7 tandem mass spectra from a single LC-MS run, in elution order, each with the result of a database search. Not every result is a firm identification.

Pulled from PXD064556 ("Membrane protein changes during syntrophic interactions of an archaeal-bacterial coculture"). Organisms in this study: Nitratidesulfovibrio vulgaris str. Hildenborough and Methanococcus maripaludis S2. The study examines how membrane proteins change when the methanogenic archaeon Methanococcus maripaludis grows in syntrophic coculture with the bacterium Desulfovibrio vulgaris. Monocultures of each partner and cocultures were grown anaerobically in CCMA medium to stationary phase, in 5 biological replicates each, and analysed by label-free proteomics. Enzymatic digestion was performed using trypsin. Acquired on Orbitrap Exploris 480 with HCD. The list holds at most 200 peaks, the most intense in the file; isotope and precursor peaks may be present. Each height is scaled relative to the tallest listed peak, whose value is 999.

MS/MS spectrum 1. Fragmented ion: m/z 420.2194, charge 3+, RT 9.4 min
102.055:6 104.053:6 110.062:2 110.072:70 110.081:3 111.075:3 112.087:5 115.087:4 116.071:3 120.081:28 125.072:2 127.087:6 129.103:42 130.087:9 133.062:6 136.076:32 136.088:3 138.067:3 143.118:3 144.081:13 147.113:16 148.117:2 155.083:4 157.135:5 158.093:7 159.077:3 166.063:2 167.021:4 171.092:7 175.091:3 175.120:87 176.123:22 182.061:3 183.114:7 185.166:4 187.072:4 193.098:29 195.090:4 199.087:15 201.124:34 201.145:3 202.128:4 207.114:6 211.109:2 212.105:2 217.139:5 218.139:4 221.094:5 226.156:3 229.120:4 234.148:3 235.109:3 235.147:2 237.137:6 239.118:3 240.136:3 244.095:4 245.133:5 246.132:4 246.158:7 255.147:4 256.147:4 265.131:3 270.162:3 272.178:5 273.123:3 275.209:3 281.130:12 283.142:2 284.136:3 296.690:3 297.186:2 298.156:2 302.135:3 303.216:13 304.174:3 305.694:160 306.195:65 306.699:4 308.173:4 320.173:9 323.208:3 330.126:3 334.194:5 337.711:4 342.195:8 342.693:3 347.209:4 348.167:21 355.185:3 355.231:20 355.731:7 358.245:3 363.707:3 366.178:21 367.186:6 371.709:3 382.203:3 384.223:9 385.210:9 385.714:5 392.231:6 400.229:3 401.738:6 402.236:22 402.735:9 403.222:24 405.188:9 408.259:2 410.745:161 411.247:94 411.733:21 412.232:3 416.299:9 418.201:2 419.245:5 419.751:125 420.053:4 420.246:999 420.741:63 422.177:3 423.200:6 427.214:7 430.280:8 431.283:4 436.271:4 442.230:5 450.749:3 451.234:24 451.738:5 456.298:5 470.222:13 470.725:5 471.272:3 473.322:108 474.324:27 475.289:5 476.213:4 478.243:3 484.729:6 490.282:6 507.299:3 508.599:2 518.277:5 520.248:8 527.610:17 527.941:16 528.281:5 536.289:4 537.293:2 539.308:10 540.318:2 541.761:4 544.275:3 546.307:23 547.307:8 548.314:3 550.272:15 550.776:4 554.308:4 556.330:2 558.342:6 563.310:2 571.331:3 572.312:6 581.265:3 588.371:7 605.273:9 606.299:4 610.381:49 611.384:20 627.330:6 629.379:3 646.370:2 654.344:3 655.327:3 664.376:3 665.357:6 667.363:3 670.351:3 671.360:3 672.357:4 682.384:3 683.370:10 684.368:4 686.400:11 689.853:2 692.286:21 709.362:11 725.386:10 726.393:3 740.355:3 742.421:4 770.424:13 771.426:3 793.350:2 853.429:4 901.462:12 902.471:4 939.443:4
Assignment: no reliable match

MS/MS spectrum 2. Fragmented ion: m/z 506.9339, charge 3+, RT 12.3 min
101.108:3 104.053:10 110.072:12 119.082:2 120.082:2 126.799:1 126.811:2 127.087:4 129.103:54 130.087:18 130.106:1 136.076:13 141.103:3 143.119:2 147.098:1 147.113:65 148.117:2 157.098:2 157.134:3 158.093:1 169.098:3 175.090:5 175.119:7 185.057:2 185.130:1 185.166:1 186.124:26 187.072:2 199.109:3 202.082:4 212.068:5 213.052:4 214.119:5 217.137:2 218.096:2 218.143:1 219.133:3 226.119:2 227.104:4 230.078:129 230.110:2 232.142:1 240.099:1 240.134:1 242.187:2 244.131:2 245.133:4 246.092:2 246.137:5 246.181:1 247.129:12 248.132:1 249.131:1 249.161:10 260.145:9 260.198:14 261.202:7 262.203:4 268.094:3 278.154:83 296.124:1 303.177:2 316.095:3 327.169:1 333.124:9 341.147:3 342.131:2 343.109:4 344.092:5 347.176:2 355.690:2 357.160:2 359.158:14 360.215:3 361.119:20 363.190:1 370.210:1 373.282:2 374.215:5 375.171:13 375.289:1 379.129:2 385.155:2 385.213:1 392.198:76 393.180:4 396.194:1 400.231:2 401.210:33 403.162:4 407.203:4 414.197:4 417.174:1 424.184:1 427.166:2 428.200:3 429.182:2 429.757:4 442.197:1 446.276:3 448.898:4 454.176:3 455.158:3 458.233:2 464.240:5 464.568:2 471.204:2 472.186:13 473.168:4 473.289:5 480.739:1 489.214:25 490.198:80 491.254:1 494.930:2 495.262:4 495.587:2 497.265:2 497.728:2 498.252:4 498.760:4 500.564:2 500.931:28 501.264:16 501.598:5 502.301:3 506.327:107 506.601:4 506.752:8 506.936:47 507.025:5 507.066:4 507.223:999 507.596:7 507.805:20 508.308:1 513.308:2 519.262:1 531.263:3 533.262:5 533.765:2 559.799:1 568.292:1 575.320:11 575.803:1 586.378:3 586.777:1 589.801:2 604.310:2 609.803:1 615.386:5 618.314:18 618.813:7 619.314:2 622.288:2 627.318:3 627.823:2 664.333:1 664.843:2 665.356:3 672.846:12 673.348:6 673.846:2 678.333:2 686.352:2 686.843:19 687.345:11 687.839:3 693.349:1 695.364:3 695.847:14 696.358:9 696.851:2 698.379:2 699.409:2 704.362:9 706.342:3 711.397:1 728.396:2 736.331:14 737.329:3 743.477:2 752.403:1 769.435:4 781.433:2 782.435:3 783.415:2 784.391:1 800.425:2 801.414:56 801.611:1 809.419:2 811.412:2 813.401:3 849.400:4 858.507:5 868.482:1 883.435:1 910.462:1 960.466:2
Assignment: unassigned
Some peaks fit a peptide that may have been co-isolated: GVDKLANAVK/2 at m/z 507.80, with 147.113 y1, 157.098 b2, 246.181 y2, 502.301 y5, 615.386 y6, 698.379 b7, 743.477 y7, 858.507 y8

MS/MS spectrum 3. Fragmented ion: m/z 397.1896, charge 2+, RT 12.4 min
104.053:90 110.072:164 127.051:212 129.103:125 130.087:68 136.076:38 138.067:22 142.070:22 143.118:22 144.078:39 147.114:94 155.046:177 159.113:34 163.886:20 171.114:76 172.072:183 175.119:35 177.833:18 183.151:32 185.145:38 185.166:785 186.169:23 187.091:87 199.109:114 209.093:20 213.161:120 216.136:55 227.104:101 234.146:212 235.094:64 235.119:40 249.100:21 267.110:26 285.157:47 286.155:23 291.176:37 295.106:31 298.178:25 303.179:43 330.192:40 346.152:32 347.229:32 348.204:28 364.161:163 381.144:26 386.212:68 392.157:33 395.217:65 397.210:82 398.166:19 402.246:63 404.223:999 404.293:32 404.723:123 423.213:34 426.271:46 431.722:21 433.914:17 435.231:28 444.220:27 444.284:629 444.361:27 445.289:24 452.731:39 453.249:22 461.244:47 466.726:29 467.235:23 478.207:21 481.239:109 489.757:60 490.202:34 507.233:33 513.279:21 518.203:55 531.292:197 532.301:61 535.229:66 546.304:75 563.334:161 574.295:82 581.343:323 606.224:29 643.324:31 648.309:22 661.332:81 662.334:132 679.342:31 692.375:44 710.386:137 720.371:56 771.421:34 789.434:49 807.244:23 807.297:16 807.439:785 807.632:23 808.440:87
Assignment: MMEVAGR
Conf.: probable, 90%
Explained intensity: 7%
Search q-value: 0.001
From protein: Transcriptional regulator, putative (DVU_2633, Q728H0)
Order not fixed by the main ion series: A5-G6
What each peak is: 175.119 y1, 303.179 y3, 402.246 y4, 531.292 y5, 662.334 y6, 286.155 y3-NH3, 513.279 y5-H2O, 235.094 a2, 104.053 immonium M
Likely interfering peptide: VIGNPEHPLSK/3 at m/z 397.56, with 147.114 y1, 213.161 b2, 234.146 y2, 347.229 y3, 444.284 y4, 581.343 y5, 710.386 y6, 807.439 y7

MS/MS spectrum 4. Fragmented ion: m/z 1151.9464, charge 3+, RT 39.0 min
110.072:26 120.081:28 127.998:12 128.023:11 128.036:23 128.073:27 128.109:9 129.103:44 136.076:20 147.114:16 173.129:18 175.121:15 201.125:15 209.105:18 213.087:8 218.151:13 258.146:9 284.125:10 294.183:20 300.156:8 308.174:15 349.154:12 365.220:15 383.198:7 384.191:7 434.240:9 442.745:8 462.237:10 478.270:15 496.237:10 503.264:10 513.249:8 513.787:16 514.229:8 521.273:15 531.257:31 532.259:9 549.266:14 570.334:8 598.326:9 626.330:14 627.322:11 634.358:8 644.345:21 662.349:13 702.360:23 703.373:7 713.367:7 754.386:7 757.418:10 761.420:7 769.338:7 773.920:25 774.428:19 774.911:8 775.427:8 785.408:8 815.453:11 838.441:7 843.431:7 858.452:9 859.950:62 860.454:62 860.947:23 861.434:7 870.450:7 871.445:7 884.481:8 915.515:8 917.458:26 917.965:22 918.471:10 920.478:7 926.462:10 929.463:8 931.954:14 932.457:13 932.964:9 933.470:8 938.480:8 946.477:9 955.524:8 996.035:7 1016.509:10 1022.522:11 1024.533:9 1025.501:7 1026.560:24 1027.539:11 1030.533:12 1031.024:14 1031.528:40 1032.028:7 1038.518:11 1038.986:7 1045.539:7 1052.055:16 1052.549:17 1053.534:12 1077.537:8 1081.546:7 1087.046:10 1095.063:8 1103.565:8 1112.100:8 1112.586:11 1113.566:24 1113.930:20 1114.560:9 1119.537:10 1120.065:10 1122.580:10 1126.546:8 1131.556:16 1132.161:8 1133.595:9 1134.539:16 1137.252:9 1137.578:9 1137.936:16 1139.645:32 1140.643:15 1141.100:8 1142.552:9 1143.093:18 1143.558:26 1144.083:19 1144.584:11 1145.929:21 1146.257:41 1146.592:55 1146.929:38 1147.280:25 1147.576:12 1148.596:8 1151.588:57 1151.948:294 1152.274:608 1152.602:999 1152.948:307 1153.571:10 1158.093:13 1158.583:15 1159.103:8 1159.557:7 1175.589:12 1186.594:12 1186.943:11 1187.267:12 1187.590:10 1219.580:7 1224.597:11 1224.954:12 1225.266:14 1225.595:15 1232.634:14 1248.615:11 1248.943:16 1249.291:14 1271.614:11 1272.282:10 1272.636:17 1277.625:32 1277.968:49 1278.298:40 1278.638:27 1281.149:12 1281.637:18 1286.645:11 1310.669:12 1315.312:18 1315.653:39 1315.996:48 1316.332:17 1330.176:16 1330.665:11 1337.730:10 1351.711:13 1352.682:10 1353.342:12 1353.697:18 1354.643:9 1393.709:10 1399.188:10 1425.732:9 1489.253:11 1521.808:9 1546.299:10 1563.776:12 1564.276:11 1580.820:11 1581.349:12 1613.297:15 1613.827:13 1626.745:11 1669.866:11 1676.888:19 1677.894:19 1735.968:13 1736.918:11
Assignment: none found

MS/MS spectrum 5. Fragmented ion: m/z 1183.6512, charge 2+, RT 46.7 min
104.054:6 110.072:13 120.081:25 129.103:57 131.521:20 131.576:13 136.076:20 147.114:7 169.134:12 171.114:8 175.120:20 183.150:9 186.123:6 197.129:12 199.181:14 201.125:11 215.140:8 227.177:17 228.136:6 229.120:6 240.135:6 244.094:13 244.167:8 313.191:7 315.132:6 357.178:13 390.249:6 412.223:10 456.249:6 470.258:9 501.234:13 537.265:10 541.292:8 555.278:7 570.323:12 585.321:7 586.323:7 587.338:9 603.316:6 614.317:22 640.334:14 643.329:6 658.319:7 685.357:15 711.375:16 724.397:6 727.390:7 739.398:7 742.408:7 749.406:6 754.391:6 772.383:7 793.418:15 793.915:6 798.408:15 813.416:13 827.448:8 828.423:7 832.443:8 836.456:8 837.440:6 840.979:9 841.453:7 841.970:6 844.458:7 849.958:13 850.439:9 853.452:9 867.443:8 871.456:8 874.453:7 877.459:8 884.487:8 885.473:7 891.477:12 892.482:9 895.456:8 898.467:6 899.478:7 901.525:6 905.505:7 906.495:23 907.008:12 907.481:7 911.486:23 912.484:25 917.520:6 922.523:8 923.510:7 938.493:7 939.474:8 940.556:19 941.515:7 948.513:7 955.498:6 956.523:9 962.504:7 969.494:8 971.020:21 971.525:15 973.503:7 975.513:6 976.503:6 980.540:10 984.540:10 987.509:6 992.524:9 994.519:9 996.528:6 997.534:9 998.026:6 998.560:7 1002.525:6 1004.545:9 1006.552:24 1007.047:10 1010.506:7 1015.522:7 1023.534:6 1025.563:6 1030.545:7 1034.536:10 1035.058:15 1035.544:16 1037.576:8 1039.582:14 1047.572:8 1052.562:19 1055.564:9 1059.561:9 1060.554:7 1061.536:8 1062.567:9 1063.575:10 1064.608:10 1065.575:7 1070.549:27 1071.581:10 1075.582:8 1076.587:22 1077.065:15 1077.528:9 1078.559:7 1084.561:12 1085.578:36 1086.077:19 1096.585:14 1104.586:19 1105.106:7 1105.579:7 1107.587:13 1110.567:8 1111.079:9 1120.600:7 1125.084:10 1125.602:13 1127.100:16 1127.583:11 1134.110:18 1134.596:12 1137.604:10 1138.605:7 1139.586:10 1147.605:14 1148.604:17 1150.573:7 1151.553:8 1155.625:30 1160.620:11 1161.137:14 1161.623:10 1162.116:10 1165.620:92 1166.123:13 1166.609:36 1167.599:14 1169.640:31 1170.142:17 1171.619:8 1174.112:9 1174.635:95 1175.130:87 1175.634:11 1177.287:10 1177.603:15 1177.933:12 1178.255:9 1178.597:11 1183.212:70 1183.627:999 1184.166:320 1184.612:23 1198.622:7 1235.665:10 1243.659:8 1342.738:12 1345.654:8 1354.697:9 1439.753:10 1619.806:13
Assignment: not identified

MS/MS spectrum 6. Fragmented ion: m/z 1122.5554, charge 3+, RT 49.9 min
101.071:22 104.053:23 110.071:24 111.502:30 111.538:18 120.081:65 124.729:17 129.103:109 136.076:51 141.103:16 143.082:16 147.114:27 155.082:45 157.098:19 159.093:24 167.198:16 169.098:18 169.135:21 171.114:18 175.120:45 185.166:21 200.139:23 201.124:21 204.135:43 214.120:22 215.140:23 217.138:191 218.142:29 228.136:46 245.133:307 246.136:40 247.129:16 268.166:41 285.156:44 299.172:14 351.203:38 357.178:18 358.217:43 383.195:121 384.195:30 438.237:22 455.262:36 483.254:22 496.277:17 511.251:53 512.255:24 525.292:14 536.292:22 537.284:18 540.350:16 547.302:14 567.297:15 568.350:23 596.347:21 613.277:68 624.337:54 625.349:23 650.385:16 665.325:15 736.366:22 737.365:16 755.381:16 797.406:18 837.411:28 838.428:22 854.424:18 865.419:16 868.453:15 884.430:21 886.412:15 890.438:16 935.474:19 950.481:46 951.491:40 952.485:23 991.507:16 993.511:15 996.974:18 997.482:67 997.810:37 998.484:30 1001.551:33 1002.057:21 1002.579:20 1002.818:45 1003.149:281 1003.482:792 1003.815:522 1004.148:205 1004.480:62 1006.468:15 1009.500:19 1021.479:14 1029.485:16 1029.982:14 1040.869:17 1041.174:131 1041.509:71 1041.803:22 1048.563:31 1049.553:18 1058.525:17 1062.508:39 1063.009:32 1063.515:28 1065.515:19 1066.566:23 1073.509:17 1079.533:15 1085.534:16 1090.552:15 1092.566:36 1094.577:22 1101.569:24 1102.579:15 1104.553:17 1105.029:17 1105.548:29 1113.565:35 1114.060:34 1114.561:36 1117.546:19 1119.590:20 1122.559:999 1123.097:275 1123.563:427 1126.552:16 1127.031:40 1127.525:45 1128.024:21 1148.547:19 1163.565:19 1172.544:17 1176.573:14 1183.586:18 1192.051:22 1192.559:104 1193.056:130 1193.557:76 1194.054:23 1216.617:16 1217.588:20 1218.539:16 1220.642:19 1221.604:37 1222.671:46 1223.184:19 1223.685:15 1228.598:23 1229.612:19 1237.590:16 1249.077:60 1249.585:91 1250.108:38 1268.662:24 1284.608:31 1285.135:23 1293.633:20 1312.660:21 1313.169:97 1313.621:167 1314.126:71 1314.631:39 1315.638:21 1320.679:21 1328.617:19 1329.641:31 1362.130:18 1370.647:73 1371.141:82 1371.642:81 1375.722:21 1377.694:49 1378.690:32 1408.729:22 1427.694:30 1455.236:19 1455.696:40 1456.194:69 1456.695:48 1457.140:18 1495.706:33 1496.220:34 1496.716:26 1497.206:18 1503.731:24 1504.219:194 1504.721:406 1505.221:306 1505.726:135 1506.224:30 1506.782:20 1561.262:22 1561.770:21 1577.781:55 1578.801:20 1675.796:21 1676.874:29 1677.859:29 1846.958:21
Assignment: MLIPGLDGAIMEM(ox)NVGEERELDLSAENAFGK
Conf.: possible, 55%
Also possible: MLIPGLDGAIM(ox)EMNVGEERELDLSAENAFGK [unlikely, 30%]
Positional isomers that this scan does not fully resolve.
From protein: peptidylprolyl isomerase (HNP87_001642, A0A7J9S8R7)
What each peak is for the leading candidate: 147.114 y1, 204.135 y2, 351.203 y3, 536.292 y5, 665.325 y6, 736.366 y7, 1293.633 y12, 854.424 y15^2, 1313.621 y24^2, 1427.694 y26^2, 1504.721 y28^2, 1003.482 y28^3, 1561.262 y29^2, 1041.174 y29^3, 245.133 b2, 358.217 b3, 455.262 b4, 868.453 b9, 129.103 y1-H2O, 1362.130 y25-H2O^2, 1495.706 y28-H2O^2, 1094.577 b11-H2O, 1370.647 b13-H2O, 217.138 a2, 268.166 int IPG, 357.178 int LDGA, 383.195 int PGLD, 511.251 int PGLDGA, 104.053 immonium M, 120.081 immonium F, 218.142 a2 M+1, 246.136 b2 M+1, 384.195 int PGLD M+1, 512.255 int PGLDGA M+1, 737.365 y7 M+1, 1003.815 y28^3 M+1, 1004.148 y28^3 M+2, 1004.480 y28^3 M+3, 1041.509 y29^3 M+1, 1314.126 y24^2 M+1, 1314.631 y24^2 M+2, 1371.642 b13-H2O M+1, 1496.220 y28-H2O^2 M+1, 1496.716 y28-H2O^2 M+2, 1497.206 y28-H2O^2 M+3, 1505.221 y28^2 M+1, 1505.726 y28^2 M+2, 1506.224 y28^2 M+3, 1561.770 y29^2 M+1
Likely interfering peptide: NLGIGIVAEGVETEAQLDFLR/2 at m/z 1122.61, with 175.120 y1, 228.136 b2, 285.156 b3, 568.350 b6, 1320.679 y11, 1577.781 y14, 1846.958 y17

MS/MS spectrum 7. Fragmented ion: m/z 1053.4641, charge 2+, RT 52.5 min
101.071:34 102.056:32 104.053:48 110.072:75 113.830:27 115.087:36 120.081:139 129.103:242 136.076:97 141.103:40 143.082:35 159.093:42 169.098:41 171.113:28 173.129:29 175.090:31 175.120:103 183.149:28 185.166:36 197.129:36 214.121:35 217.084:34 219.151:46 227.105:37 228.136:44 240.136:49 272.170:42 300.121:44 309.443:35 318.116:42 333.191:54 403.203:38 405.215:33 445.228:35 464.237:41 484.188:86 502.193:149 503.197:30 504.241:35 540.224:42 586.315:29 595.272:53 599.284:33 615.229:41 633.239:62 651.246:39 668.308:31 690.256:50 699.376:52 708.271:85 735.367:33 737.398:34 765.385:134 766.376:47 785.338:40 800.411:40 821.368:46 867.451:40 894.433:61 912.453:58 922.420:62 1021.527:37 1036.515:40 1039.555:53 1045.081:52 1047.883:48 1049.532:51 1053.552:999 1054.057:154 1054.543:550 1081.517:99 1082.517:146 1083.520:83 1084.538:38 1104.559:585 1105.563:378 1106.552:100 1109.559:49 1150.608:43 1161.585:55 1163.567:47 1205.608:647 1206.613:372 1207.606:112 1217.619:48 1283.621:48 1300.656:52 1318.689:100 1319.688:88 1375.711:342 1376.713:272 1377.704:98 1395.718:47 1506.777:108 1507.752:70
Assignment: not identified